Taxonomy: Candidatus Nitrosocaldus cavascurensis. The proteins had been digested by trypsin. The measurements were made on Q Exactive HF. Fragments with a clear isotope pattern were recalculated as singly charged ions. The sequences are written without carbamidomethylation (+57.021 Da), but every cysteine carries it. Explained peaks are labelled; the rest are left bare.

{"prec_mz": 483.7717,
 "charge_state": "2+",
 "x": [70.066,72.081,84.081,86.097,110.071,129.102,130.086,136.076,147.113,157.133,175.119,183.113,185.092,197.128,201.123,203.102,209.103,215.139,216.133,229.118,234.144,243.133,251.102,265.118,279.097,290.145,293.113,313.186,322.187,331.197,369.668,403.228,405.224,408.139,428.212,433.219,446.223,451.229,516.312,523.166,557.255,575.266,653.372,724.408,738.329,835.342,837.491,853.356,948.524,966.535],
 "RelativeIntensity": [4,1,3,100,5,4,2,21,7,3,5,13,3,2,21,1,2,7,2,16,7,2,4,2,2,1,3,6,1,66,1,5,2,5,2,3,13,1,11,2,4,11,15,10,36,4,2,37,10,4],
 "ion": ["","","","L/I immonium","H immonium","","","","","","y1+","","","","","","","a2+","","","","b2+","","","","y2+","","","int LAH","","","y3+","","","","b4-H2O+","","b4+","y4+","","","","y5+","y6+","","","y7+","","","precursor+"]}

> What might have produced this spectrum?
* ELAHLIDR (99%)

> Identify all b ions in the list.
b2 and b4.